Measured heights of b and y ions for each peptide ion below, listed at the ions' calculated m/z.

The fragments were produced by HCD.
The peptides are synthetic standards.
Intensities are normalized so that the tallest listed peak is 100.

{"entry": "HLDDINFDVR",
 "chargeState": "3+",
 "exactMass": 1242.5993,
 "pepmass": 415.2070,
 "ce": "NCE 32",
 "m_z": [708.331, 650.326, 594.288, 536.283, 481.204, 389.214, 366.177, 274.187, 268.645, 251.150, 175.119],
 "intensity": [5, 16, 10, 15, 93, 18, 12, 100, 1, 29, 42],
 "label": ["b6", "y5", "b5", "y4", "b4", "y3", "b3", "y2", "y4(2+)", "b2", "y1"]}

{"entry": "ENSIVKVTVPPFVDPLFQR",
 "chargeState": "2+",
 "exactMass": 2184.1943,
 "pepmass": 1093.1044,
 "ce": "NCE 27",
 "m_z": [1514.837, 1415.768, 1314.720, 1215.652, 970.557, 871.504, 871.488, 770.441, 660.383, 543.277, 444.209],
 "intensity": [15, 25, 10, 100, 18, 10, 10, 16, 28, 10, 12],
 "label": ["y13", "y12", "y11", "y10", "b9", "y15(2+)", "b8", "b7", "y5", "b5", "b4"]}

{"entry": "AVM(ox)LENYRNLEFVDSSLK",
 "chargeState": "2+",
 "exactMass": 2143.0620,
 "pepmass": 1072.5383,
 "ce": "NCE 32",
 "m_z": [1884.880, 1826.928, 1797.848, 1713.844, 1710.816, 1595.789, 1584.802, 1496.720, 1470.759, 1349.652, 1307.695, 1220.609, 1107.525, 1037.551, 1037.020, 993.482, 987.485, 924.467, 913.968, 857.426, 855.911, 837.381, 798.398, 795.425, 792.904, 748.864, 675.330, 674.318, 648.356, 610.808, 560.275, 554.266, 549.288, 434.261, 431.232, 347.229, 318.148, 260.197, 171.113, 147.113],
 "intensity": [5, 7, 5, 9, 29, 12, 11, 18, 5, 45, 11, 11, 8, 11, 4, 6, 11, 15, 13, 8, 6, 7, 4, 40, 16, 21, 34, 5, 22, 10, 6, 3, 56, 100, 7, 35, 39, 36, 19, 48],
 "label": ["b16", "y15", "b15", "y14", "b14", "b13", "y13", "b12", "y12", "b11", "y11", "b10", "b9", "y9", "y17(2+)", "b8", "y16(2+)", "y8", "y15(2+)", "y14(2+)", "b14(2+)", "b7", "b13(2+)", "y7", "y13(2+)", "b12(2+)", "b11(2+)", "b6", "y6", "b10(2+)", "b5", "b9(2+)", "y5", "y4", "b4", "y3", "b3", "y2", "b2", "y1"]}

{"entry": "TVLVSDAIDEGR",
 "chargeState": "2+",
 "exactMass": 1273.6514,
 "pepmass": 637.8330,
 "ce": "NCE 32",
 "m_z": [1074.543, 961.458, 862.390, 775.358, 686.372, 660.331, 615.335, 589.294, 587.309, 537.775, 500.308, 481.233, 476.210, 431.699, 413.276, 361.183, 314.207, 232.140, 201.123, 175.119],
 "intensity": [39, 47, 100, 36, 1, 37, 1, 11, 1, 2, 1, 2, 12, 1, 5, 25, 51, 9, 92, 4],
 "label": ["y10", "y9", "y8", "y7", "b7", "y6", "b6", "y5", "y11(2+)", "y10(2+)", "b5", "y9(2+)", "y4", "y8(2+)", "b4", "y3", "b3", "y2", "b2", "y1"]}

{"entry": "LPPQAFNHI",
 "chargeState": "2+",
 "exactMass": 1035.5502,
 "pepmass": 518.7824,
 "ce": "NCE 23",
 "m_z": [923.473, 905.463, 826.421, 768.404, 729.368, 601.309, 530.272, 507.293, 462.240, 453.235, 436.255, 413.714, 383.204, 308.197, 269.161, 211.144, 132.102],
 "intensity": [3, 1, 78, 1, 2, 3, 2, 1, 100, 7, 1, 24, 1, 1, 1, 31, 1],
 "label": ["y8", "b8", "y7", "b7", "y6", "y5", "y4", "b5", "y8(2+)", "b8(2+)", "b4", "y7(2+)", "y3", "b3", "y2", "b2", "y1"]}

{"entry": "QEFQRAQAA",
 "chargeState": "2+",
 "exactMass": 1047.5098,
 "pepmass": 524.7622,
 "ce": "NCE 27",
 "m_z": [959.469, 920.458, 888.432, 791.416, 760.374, 689.337, 644.347, 480.238, 444.720, 405.177, 396.212, 380.690, 360.188, 322.677, 289.151, 258.108, 161.092],
 "intensity": [3, 13, 15, 100, 17, 4, 32, 18, 17, 14, 11, 23, 2, 2, 4, 32, 48],
 "label": ["b8", "y8", "b7", "y7", "b6", "b5", "y6", "b8(2+)", "b7(2+)", "b3", "y7(2+)", "b6(2+)", "y4", "y6(2+)", "y3", "b2", "y2"]}

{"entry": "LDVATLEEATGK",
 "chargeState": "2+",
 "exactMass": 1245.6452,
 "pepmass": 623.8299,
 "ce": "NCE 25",
 "m_z": [1133.568, 1043.526, 1018.542, 942.478, 919.473, 871.441, 848.436, 747.388, 742.398, 634.304, 613.356, 567.288, 509.774, 505.262, 500.271, 460.240, 424.722, 399.224, 376.219, 328.187, 305.182, 229.118, 204.134, 147.113],
 "intensity": [18, 1, 42, 1, 99, 2, 100, 47, 2, 45, 5, 1, 12, 12, 11, 2, 4, 20, 8, 53, 10, 55, 8, 1],
 "label": ["y11", "b10", "y10", "b9", "y9", "b8", "y8", "y7", "b7", "y6", "b6", "y11(2+)", "y10(2+)", "y5", "b5", "y9(2+)", "y8(2+)", "b4", "y4", "b3", "y3", "b2", "y2", "y1"]}

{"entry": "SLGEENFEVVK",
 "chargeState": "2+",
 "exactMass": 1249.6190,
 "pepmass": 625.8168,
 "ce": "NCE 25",
 "m_z": [1163.594, 1104.521, 1050.510, 1005.452, 993.489, 906.384, 864.446, 777.341, 735.404, 630.273, 621.361, 582.301, 525.759, 516.230, 497.248, 474.292, 432.727, 387.187, 368.205, 345.250, 258.145, 246.181, 201.123, 147.113],
 "intensity": [1, 1, 100, 2, 8, 1, 24, 1, 13, 1, 6, 9, 7, 2, 1, 6, 1, 7, 1, 7, 12, 12, 63, 13],
 "label": ["y10", "b10", "y9", "b9", "y8", "b8", "y7", "b7", "y6", "b6", "y5", "y10(2+)", "y9(2+)", "b5", "y8(2+)", "y4", "y7(2+)", "b4", "y6(2+)", "y3", "b3", "y2", "b2", "y1"]}

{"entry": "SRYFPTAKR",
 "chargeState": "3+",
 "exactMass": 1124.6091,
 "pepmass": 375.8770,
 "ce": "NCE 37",
 "m_z": [752.373, 572.352, 554.272, 475.299, 407.204, 376.690, 374.251, 326.166, 303.214, 286.679, 277.640, 244.140, 238.153, 204.106, 187.629, 175.119],
 "intensity": [1, 29, 66, 66, 83, 1, 55, 1, 18, 5, 1, 100, 1, 1, 2, 75],
 "label": ["b6", "y5", "b4", "y4", "b3", "b6(2+)", "y3", "b5(2+)", "y2", "y5(2+)", "b4(2+)", "b2", "y4(2+)", "b3(2+)", "y3(2+)", "y1"]}

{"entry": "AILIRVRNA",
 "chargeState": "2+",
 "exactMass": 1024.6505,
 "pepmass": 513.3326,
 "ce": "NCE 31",
 "m_z": [841.537, 728.453, 666.466, 615.369, 567.398, 477.814, 468.809, 459.267, 421.272, 411.787, 411.297, 364.730, 360.199, 308.188, 298.213, 204.098, 185.128],
 "intensity": [2, 1, 1, 1, 2, 100, 9, 5, 4, 11, 1, 1, 2, 1, 7, 2, 14],
 "label": ["y7", "y6", "b6", "y5", "b5", "y8(2+)", "b8(2+)", "y4", "y7(2+)", "b7(2+)", "b4", "y6(2+)", "y3", "y5(2+)", "b3", "y2", "b2"]}